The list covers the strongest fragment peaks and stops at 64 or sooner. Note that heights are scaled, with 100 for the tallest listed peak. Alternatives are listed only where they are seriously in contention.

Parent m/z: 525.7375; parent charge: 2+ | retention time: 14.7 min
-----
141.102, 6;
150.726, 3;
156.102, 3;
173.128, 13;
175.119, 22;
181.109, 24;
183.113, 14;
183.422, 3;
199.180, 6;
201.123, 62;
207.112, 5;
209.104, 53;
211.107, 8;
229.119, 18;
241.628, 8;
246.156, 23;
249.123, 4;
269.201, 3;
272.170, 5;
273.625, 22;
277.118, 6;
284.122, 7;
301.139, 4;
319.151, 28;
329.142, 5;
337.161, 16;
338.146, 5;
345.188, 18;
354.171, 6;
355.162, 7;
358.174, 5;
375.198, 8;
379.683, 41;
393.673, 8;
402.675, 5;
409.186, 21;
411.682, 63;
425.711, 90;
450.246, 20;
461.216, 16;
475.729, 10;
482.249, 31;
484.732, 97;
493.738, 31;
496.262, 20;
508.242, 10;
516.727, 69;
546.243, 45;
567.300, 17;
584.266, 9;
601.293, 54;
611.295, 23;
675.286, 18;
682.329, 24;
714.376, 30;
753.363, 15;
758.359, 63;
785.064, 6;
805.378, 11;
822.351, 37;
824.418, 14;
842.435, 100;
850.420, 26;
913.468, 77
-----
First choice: EVFEHSM(+15.99)R (very strong, 99%)
Molecular formula: C44H67N13O15S | Bonds covered: 6 of 7 | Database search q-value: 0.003 | Observed mass: 1049.460 Da
Peak assignments: y1 (175.12), a2 (201.12), b2-H2O (211.11), b2 (229.12), y4-CH4SO(2+) (241.63), y4(2+) (273.63), y5-H2O(2+) (329.14), y5(2+) (338.15), y3-CH4SO (345.19), b3-H2O (358.17), y6-CH4SO(2+) (379.68), y6-H2O(2+) (402.68), y3 (409.19), y6(2+) (411.68), y7(2+) (461.22), y4-CH4SO (482.25), prec-CH4SO(2+) (493.74), prec-H2O(2+) (516.73), y4 (546.24), y5 (675.29), y6-CH4SO (758.36), y6 (822.35)
Probably co-isolated: HAQLPEEAR [z=2] - b2 (209.10), y2 (246.16), b3 (337.16), y3 (375.20), b4 (450.25), y5 (601.29), y6 (714.38), b7 (805.38), y7 (842.44), y8 (913.47)

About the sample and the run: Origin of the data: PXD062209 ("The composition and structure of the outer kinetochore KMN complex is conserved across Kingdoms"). This one is from Arabidopsis thaliana. Conditions of this sample: material: cell suspension culture; extract: GSrhino affinity purification, on-bead digest. For digestion, trypsin was used. Source instrument: Q Exactive.